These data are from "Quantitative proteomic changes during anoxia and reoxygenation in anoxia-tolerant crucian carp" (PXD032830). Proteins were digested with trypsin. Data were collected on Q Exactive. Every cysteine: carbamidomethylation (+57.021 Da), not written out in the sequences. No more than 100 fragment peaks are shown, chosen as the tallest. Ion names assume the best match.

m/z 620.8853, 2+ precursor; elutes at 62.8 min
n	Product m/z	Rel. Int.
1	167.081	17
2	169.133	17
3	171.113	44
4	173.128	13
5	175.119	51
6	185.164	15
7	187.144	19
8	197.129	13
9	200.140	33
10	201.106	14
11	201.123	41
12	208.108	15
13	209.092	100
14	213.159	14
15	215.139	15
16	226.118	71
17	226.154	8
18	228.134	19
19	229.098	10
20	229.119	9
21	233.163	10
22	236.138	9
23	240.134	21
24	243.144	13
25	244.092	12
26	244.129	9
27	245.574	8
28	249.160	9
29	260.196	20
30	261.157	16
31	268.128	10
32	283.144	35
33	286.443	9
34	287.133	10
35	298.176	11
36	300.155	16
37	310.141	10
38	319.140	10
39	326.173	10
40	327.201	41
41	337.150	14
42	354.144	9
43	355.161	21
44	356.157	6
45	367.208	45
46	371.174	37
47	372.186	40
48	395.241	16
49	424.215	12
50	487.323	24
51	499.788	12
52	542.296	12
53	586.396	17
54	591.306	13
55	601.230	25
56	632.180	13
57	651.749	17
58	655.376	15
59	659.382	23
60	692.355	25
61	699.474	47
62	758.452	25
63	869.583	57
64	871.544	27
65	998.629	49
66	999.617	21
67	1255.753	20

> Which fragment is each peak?
y2 260.20, y4 487.32, y5 586.40, y6 699.47, y8 869.58, y9 998.63, b2 243.14, b3 372.19, b5 542.30, b6 655.38, b2-NH3 226.12, b3-NH3 355.16, int. EAV 300.16, int. LVN 327.20

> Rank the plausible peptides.
NKEAVLVNLLK
ID confidence: near certain, 99%

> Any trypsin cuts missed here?
1; cleavage was missed after K2.

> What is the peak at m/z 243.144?
For m/z 243.144, the assignment is b2: the first 2 residues (NK), charge 1+.

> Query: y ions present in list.
y2, y4, y5, y6, y8 and y9.